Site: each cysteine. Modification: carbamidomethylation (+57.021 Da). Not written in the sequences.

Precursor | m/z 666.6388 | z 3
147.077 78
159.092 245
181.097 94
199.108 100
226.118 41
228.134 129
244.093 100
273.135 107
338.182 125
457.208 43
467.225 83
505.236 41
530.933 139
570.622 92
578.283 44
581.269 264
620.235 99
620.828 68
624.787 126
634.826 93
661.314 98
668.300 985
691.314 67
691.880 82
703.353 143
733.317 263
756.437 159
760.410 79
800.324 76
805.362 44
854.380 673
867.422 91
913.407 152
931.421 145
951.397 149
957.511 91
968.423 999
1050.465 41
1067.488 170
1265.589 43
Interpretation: INKM[+15.9949]DDPTVNWSNERY
Conf.: firm, 99%
PTMs: oxidation on M4 | Formula: C85H128N24O30S | Theoretical neutral mass: 1996.8949 Da | Mass error: -0.2 ppm | Explained intensity: 75% | Bond coverage: 9 of 15 | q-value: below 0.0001 | Protein match: Eukaryotic peptide chain release factor GTP-binding subunit ERF3A (Gspt1, Q8R050) | Precursor neutral mass: 1996.895 Da | Order taken from the database: I1-N2, K3-D6, P7-T8, R15-Y16
Assigned peaks:
m/z 338.182: y2
m/z 467.225: y3
m/z 581.269: y4
m/z 668.300: y5
m/z 854.380: y6
m/z 968.423: y7
m/z 1067.488: y8
m/z 1265.589: y10
m/z 228.134: b2
m/z 733.317: b6
m/z 931.421: b8
m/z 951.397: y7-NH3
m/z 1050.465: y8-NH3
m/z 624.787: y10-NH3²⁺
m/z 867.422: b8-CH4SO
m/z 913.407: b8-H2O
m/z 457.208: b8-H2O²⁺
m/z 181.097: PT-H2O internal
m/z 199.108: PT internal
m/z 244.093: NE internal
m/z 159.092: immonium W

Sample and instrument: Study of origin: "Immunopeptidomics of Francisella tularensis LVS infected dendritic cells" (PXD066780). The samples were not digested with a protease. The instrument used was Q Exactive.